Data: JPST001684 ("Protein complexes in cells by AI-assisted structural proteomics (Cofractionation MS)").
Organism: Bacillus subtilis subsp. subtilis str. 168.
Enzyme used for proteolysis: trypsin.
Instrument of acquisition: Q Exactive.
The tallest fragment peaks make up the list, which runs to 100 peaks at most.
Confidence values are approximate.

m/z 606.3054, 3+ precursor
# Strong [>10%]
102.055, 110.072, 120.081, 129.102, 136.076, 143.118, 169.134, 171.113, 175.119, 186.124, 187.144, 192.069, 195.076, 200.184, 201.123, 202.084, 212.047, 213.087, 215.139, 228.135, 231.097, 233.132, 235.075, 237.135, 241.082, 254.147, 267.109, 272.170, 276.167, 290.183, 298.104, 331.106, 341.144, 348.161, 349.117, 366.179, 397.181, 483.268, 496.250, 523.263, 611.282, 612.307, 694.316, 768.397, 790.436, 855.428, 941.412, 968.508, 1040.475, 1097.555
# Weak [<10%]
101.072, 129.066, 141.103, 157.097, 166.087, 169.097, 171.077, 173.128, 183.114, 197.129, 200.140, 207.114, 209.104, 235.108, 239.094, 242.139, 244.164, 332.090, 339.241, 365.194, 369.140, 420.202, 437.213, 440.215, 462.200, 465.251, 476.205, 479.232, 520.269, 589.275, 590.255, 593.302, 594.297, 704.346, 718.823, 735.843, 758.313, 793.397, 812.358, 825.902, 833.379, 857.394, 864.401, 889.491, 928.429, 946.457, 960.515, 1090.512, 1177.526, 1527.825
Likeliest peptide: GTIGGHPAVVAVM[Oxidation]DSSFR - 0.85
Molecular formula: C78H125N23O25S
Theoretical neutral mass: 1815.8938 Da
Precursor error: +0.3 ppm
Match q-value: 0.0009
Species: Bacillus subtilis
Fragment assignments: {"imm. H": 110.072, "y(4)": 496.250, "b(9)": 790.436, "y(6)-CH4SO": 694.316, "imm. F": 120.081, "b(3)-H2O": 254.147, "y(1)": 175.119, "y(5)": 611.282, "b(6)": 523.263, "b(10)": 889.491, "y(6)": 758.313, "y(8)": 928.429, "b(11)": 960.515, "y(7)": 857.394, "a(3)": 244.164, "y(4)-NH3": 479.232}